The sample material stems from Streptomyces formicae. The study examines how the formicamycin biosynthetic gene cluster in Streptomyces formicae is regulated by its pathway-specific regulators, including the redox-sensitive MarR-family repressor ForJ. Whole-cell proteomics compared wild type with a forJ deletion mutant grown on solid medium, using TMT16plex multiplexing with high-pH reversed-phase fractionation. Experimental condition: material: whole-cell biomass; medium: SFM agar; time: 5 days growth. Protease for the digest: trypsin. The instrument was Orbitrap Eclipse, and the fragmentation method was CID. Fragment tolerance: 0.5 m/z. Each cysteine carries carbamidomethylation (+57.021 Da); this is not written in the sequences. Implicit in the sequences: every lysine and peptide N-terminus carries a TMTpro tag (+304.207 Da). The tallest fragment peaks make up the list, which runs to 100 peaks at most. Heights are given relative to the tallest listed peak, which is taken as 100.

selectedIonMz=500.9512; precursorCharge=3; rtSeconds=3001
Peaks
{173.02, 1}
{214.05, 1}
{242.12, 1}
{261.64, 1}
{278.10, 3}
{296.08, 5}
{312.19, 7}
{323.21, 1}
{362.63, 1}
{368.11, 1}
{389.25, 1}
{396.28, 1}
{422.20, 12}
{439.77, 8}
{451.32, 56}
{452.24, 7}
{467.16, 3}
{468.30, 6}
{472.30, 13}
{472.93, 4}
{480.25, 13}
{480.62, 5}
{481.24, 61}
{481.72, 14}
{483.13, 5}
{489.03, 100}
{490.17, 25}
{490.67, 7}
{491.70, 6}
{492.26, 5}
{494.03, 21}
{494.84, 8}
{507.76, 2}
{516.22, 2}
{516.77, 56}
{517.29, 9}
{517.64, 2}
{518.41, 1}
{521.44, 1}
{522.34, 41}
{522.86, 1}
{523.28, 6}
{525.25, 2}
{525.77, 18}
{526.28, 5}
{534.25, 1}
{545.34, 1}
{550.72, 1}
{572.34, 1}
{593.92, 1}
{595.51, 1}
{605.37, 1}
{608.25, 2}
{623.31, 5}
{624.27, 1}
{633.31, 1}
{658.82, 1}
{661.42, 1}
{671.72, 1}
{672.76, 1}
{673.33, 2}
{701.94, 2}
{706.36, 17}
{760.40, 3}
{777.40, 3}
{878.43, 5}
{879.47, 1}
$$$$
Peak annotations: 481.24 = b6-H2O^2; 516.77 = b7-H2O^2; 451.32 = y1; 522.34 = y2; 706.36 = y4-H2O; 439.77 = b5^2; 452.24 = y1 13C; 312.19 = y3^2; 623.31 = y3; 878.43 = b5; 777.40 = b4; 879.47 = b5 13C; 624.27 = y3 13C
ID: ELDDTTAK
Est. probability: 0.99
Other possibilities: none close
Molecular formula: C52[13C]14H111N11[15N]4O23
Share of listed intensity explained: 44%
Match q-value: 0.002
Protein match: Ribosome-recycling factor (frr, A0A291QH91)
Taxon: Streptomyces formicae
Observed mass: 1499.832 Da
Stretches of unproven order: E1-D4